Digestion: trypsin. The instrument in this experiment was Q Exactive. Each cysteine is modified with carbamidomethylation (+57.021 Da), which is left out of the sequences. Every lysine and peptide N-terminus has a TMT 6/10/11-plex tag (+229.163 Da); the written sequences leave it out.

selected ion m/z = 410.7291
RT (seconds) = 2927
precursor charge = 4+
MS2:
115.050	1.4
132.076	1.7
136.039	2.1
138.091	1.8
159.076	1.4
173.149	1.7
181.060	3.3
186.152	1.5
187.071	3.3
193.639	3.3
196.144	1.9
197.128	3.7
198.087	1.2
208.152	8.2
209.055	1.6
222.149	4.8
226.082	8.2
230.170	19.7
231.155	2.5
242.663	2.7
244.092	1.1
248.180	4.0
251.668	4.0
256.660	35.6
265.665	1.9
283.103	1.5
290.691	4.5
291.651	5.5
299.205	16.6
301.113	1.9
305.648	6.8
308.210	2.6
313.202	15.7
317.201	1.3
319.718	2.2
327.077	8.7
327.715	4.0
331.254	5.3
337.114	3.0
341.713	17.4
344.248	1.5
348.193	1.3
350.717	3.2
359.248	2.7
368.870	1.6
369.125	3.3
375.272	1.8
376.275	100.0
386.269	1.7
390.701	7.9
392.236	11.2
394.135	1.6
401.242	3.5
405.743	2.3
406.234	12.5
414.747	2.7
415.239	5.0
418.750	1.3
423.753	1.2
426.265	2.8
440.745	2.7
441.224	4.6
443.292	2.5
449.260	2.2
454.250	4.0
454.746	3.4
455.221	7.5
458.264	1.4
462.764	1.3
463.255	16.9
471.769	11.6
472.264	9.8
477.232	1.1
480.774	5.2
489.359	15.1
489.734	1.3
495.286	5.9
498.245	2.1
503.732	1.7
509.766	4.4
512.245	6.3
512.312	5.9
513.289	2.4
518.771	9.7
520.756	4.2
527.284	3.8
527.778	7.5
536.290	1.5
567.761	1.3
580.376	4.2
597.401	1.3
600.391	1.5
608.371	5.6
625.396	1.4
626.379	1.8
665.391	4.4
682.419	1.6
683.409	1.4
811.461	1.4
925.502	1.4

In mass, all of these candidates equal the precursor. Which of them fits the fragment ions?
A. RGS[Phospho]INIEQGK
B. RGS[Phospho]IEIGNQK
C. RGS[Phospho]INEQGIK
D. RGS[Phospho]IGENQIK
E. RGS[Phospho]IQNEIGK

D. b and y ions matched in the spectrum: 6 for A, 6 for B, 7 for C, 10 for D and 6 for E.

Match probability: 0.99
Ion assignments:
m/z 376.275: y1
m/z 256.660: b3-H3PO4(2+)
m/z 230.170: intact tag
m/z 341.713: b5-H3PO4(2+)
m/z 463.255: b7-H3PO4(2+)
m/z 313.202: b4-H3PO4(2+)
m/z 489.359: y2
m/z 226.082: internal-EN-H2O
m/z 390.701: b5(2+)
m/z 455.221: b6(2+)
m/z 305.648: b3(2+)
m/z 512.245: b7(2+)
m/z 512.312: b3-H3PO4
m/z 222.149: b2(2+)
m/z 527.284: b8-H3PO4(2+)
m/z 193.639: b1(2+)
m/z 187.071: internal-GE
m/z 426.265: b2-NH3
m/z 359.248: y1-NH3
m/z 443.292: b2
m/z 301.113: internal-GEN
m/z 386.269: b1
m/z 503.732: b7-NH3(2+)
m/z 682.419: b5-H3PO4
m/z 283.103: internal-GEN-H2O
m/z 600.391: y3-NH3
m/z 159.076: internal-GE-CO
m/z 925.502: b7-H3PO4
m/z 625.396: b4-H3PO4
m/z 811.461: b6-H3PO4
m/z 567.761: b8-NH3(2+)
m/z 244.092: internal-EN